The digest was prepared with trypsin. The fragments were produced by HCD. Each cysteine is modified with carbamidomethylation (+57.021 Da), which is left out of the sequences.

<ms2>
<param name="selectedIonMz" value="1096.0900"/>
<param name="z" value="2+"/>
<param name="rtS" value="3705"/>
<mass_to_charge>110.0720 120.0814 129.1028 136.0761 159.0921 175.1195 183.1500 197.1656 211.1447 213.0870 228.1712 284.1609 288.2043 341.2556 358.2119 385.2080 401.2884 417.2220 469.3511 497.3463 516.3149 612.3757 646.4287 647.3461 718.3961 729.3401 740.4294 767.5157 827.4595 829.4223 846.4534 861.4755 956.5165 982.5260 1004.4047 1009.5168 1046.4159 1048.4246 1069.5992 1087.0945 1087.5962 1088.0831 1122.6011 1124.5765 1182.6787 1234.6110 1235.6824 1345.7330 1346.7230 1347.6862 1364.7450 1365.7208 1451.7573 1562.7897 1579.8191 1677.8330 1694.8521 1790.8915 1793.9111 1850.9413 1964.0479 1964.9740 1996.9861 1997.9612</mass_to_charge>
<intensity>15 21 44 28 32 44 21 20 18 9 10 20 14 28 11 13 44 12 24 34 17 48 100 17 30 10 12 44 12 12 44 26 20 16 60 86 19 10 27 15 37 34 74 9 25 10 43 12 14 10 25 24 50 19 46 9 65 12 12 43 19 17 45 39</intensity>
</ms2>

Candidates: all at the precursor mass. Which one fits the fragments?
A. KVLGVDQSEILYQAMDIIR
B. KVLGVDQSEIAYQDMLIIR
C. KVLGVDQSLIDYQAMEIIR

The answer is A. For the b and y ions, the match counts are 29 for A, 23 for B and 18 for C.

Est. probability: 90%
Fragment annotation:
imm(Y) 136.08
y1 175.12
b2-17 211.14
b2 228.17
y2 288.20
b3 341.26
int LGVD 385.21
y3 401.29
a5 469.35
b5 497.35
y4 516.31
b6 612.38
y5 647.35
y6 718.40
b7 740.43
b8 827.46
y7-17 829.42
y7 846.45
b9 956.52
y17^2+ 982.53
y8 1009.52
b10 1069.60
precursor-18^2+ 1087.09
precursor-17^2+ 1087.60
y9 1122.60
b11 1182.68
y10 1235.68
b12 1345.73
y11-18 1346.72
y11-17 1347.69
y11 1364.75
y12 1451.76
y13-17 1562.79
y13 1579.82
y14-17 1677.83
y14 1694.85
b16 1790.89
y15 1793.91
y16 1850.94
y17 1964.05